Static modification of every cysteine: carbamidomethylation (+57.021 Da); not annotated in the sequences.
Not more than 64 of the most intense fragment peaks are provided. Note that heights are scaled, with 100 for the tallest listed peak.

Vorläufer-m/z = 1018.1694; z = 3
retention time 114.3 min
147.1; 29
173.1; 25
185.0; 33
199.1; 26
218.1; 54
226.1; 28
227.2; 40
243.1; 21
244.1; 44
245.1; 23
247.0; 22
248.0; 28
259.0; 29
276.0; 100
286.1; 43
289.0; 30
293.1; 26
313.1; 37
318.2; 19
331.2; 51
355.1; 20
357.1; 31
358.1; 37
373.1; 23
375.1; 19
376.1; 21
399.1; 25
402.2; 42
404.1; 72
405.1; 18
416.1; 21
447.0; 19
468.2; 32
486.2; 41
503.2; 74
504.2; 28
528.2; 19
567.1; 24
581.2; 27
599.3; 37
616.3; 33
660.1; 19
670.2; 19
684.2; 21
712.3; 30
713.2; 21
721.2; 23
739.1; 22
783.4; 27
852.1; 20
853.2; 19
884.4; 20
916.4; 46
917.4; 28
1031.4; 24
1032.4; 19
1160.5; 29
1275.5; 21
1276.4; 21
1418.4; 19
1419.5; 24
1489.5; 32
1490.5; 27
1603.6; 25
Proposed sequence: DCQYTALLEDKILAE[Methyl]DEDGNEITALAK
Match confidence: 0.60
Also possible: DCQYTALLE[Methyl]DKILAEDEDGNEITALAK (confidence 0.10); DCQYTALLEDKILAED[Methyl]EDGNEITALAK (confidence 0.05); DCQYTALLED[Methyl]KILAEDEDGNEITALAK (confidence 0.05)
Positional isomers that this scan does not fully resolve.
From protein: Putative major head protein (ORF122, F1D1E5)
Protein positions: 131-157
Fragment assignments under the best match:
147.1; 29 [y1]
173.1; 25 [?]
185.0; 33 [?]
199.1; 26 [?]
218.1; 54 [y2]
226.1; 28 [?]
227.2; 40 [?]
243.1; 21 [?]
244.1; 44 [?]
245.1; 23 [?]
247.0; 22 [?]
248.0; 28 [a2]
259.0; 29 [?]
276.0; 100 [b2]
286.1; 43 [?]
289.0; 30 [?]
293.1; 26 [?]
313.1; 37 [y3-H2O]
318.2; 19 [?]
331.2; 51 [y3]
355.1; 20 [?]
357.1; 31 [?]
358.1; 37 [?]
373.1; 23 [y7 2+]
375.1; 19 [?]
376.1; 21 [a3]
399.1; 25 [?]
402.2; 42 [y4]
404.1; 72 [b3]
405.1; 18 [b3 M+1]
416.1; 21 [?]
447.0; 19 [?]
468.2; 32 [?]
486.2; 41 [y5-NH3]
503.2; 74 [y5]
504.2; 28 [y5 M+1]
528.2; 19 [?]
567.1; 24 [b4]
581.2; 27 [?]
599.3; 37 [y6-NH3]
616.3; 33 [y6]
660.1; 19 [?]
670.2; 19 [?]
684.2; 21 [?]
712.3; 30 [?]
713.2; 21 [?]
721.2; 23 [b6-H2O]
739.1; 22 [b6]
783.4; 27 [?]
852.1; 20 [b7]
853.2; 19 [?]
884.4; 20 [?]
916.4; 46 [y9]
917.4; 28 [y9 M+1]
1031.4; 24 [y10]
1032.4; 19 [y10 M+1]
1160.5; 29 [y11]
1275.5; 21 [y12]
1276.4; 21 [y12 M+1]
1418.4; 19 [y13 or b25 2+]
1419.5; 24 [?]
1489.5; 32 [y14]
1490.5; 27 [y14 M+1]
1603.6; 25 [?]

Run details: Species listed for the study: Vibrio cholerae O1 biovar El Tor str. N16961 and Vibrio phage ICP1_2006_E. Digestion enzyme: trypsin. Tandem mass spectra were obtained on Orbitrap Fusion Lumos by means of HCD fragmentation. Fragments were measured at unit resolution, so match them within 0.5 m/z.